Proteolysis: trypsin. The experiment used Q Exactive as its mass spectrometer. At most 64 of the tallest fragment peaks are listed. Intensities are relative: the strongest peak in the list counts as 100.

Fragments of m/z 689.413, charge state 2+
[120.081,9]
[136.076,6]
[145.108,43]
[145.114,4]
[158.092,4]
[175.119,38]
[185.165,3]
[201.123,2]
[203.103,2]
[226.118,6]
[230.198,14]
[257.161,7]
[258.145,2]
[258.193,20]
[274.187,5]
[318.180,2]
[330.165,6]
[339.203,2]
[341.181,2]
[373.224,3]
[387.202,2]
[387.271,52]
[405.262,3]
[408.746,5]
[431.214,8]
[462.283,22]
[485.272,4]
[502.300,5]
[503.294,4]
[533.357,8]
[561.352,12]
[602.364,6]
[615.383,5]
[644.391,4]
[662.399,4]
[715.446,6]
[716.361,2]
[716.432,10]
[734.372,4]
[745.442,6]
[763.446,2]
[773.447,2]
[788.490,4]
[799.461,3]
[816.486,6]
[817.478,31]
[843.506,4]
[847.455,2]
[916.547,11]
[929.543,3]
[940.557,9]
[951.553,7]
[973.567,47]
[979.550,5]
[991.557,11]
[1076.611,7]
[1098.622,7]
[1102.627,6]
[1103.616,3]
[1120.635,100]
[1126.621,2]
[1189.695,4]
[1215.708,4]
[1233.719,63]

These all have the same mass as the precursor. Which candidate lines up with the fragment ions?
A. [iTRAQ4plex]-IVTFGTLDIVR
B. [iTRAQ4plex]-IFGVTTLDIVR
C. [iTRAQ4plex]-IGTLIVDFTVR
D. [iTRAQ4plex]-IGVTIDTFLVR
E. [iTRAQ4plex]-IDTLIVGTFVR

(B)
In terms of matched b and y ions, the counts are 12 for A, 17 for B, 4 for C, 6 for D and 5 for E.

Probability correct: 0.99
Ions assigned: {"175.119": "y_1", "274.187": "y_2", "387.271": "y_3", "502.300": "y_4", "615.383": "y_5", "716.432": "y_6", "817.478": "y_7", "916.547": "y_8", "973.567": "y_9", "1120.635": "y_10", "258.193": "b_1", "405.262": "b_2", "462.283": "b_3", "561.352": "b_4", "662.399": "b_5", "763.446": "b_6", "991.557": "b_8", "158.092": "y_1-NH3", "257.161": "y_2-NH3", "485.272": "y_4-NH3", "799.461": "y_7-H2O", "1102.627": "y_10-H2O", "1103.616": "y_10-NH3", "644.391": "b_5-H2O", "745.442": "b_6-H2O", "230.198": "a_1", "533.357": "a_4", "201.123": "int VT", "203.103": "int TT", "258.145": "int GVT", "330.165": "int TLD", "431.214": "int TTLD", "120.081": "immonium F", "145.108": "whole tag"}